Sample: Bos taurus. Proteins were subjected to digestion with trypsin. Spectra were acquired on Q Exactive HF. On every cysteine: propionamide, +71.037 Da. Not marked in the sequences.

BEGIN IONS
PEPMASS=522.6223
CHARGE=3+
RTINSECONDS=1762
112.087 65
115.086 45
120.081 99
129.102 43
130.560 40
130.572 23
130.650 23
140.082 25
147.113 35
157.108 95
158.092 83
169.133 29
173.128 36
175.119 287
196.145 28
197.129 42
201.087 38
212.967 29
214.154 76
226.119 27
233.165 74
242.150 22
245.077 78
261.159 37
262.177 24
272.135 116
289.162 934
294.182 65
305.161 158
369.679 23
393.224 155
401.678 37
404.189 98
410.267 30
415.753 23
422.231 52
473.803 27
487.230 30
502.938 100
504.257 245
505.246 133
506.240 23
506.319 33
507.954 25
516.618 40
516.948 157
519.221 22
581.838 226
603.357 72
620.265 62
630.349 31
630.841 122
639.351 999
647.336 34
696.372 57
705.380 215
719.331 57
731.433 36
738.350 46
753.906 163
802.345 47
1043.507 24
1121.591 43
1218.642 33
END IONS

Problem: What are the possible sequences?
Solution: RPLRPQVVTDDNR
Estimated probability: 99%
Alternatives: n/a

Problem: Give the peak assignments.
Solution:
112.087	imm. R-NH3
157.108	y1-H2O+
158.092	y1-NH3+
175.119	y1+
226.119	internal PQ
262.177	b4++
272.135	y2-NH3+
289.162	y2+
404.189	y3+
415.753	b7-NH3++
473.803	b8++
506.319	b4-NH3+
516.618	p-H2O+++
516.948	p-NH3+++
519.221	y4+
581.838	b10++
620.265	y5+
630.349	b11-H2O++
630.841	b11-NH3++
639.351	b11++
696.372	b12++
705.380	y12++
719.331	y6+
731.433	b6-NH3+
1043.507	y9+

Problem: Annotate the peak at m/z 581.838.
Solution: The ion b10++ accounts for m/z 581.838: the first 10 residues (RPLRPQVVTD), charge 2+.

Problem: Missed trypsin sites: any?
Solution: No, none.

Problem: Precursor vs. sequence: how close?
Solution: Theory gives m/z 522.6217; the error is then +1.1 ppm.